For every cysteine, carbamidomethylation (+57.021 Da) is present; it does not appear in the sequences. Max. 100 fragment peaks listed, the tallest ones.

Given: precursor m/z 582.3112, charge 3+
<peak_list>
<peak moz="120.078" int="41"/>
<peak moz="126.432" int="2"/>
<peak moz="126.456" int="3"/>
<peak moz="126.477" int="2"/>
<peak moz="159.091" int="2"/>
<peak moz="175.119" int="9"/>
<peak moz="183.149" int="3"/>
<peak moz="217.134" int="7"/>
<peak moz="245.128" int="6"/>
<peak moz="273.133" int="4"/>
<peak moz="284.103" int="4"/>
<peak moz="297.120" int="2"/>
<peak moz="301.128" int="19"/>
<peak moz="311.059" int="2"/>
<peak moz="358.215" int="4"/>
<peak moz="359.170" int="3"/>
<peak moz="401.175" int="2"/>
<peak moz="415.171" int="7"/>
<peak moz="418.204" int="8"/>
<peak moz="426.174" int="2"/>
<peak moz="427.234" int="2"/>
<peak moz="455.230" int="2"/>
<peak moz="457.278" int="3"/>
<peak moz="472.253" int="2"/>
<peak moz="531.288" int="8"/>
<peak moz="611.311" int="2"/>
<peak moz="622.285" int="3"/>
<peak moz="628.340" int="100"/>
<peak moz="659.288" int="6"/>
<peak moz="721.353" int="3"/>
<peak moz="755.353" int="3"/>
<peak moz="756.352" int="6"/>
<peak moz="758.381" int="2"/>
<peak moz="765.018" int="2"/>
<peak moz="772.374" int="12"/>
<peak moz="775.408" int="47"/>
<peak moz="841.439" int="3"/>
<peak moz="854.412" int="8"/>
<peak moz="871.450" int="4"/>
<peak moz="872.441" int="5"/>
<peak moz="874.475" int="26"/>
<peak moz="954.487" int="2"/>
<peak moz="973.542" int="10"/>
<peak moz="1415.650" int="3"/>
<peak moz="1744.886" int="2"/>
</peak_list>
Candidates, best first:
1) NWNPFIVVFPLNER	confident
PTMs: none
Monoisotopic mass: 1743.9097 Da
Share of listed intensity explained: 77%
Backbone bonds with an ion: 10 of 13
Protein: FAD-binding PCMH-type domain-containing protein (SMACR_07193, A0A8S8ZNW0)
Position in protein: 159-172
Observed mass: 1743.912 Da
Order not shown by the fragments: N1-W2, P4-F5, N12-E13
Assignments:
159.09 → imm. W
175.12 → y1
217.13 → internal PF-CO
245.13 → internal PF
273.13 → a2
284.10 → b2-NH3
301.13 → b2
359.17 → internal NPF
401.18 → y3-NH3
415.17 → b3
418.20 → y3
457.28 → internal PFIV
472.25 → internal NPFI
531.29 → y4
611.31 → y5-NH3
628.34 → y5
659.29 → b5
755.35 → b6-NH3
758.38 → y6-NH3
772.37 → b6
775.41 → y6
854.41 → b7-NH3
871.45 → b7
874.48 → y7
973.54 → y8

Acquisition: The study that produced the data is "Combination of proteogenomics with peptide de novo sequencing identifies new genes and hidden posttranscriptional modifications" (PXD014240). In terms of species, the sample is from Sordaria macrospora. Enzyme used for proteolysis: trypsin.